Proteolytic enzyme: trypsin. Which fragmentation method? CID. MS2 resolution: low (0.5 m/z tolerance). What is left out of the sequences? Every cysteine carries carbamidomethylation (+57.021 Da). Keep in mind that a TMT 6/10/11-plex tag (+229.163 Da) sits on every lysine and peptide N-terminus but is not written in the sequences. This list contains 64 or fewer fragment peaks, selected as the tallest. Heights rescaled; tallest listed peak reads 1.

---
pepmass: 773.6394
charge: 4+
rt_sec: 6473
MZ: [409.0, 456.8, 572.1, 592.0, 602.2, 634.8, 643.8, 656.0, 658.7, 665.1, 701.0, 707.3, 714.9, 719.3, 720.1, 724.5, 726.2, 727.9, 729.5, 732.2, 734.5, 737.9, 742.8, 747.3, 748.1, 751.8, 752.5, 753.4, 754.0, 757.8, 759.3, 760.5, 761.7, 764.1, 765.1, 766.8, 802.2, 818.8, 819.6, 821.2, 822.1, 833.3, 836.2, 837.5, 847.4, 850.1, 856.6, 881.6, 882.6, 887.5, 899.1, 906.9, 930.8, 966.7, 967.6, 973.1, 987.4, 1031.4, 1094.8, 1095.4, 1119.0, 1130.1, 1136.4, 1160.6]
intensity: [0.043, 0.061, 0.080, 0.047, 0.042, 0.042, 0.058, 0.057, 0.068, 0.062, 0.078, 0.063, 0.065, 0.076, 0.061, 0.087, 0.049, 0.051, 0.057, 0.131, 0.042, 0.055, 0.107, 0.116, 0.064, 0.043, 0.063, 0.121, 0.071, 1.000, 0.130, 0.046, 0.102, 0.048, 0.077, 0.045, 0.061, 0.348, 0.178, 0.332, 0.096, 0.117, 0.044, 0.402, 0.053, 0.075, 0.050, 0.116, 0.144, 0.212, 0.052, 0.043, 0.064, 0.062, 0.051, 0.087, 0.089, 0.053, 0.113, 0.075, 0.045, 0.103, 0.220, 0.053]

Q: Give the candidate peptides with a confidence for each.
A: INFQTPGMLSHPPIPITDMAEHMER, 99%

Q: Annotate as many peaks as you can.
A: 572.1 = y4 | 818.8 = y14^2+ | 887.5 = y15^2+ | 1130.1 = y20^2+ | 732.2 = b4 | 833.3 = b5 | 1094.8 = b18^2+ | 1160.6 = b19^2+ | 973.1 = b24^3+ | 761.7 = y13-17^2+ or y13-18^2+ | 987.4 = b7 or y17^2+